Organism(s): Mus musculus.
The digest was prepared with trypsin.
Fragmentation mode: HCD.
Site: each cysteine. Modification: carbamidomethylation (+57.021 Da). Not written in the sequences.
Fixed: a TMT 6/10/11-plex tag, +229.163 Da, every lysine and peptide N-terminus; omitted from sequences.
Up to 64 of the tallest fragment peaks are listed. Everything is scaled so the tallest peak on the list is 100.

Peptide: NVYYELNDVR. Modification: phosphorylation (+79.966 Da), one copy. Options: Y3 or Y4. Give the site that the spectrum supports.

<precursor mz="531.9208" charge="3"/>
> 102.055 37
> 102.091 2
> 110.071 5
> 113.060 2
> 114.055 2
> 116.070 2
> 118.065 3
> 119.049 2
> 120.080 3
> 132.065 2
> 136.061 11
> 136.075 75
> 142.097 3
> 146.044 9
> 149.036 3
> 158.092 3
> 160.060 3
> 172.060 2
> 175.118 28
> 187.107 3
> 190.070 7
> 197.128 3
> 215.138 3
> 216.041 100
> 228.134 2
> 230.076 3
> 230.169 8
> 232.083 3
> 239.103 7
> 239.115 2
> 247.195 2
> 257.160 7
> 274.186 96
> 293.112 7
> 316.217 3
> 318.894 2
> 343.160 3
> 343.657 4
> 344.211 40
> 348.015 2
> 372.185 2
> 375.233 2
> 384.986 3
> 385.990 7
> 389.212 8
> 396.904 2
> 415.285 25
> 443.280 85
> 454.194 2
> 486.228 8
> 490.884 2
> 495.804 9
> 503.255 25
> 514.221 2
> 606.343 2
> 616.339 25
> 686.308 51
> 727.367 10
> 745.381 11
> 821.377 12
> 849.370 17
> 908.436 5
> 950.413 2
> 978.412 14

The position is Y3, as in NVY[Phospho]YELNDVR. What is seen for b3 at 686.308 and y7 at 908.436 fits Y3 and does not fit Y4.

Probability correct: 0.99
Assigned peaks: 216.041 imm. Y(ph); 274.186 y2; 443.280 b2; 136.075 imm. Y; 686.308 b3; 344.211 b1; 102.055 imm. E; 175.118 y1; 415.285 a2; 616.339 y5; 503.255 y4; 849.370 b4; 978.412 b5; 821.377 a4; 745.381 y6; 727.367 y6-H2O; 486.228 y4-NH3; 389.212 y3; 230.169 whole tag; 257.160 y2-NH3; 293.112 int YE; 908.436 y7; 230.076 int ND; 343.160 int LND; 158.092 y1-NH3; 316.217 a1; 228.134 int LN; 372.185 y3-NH3; 950.413 a5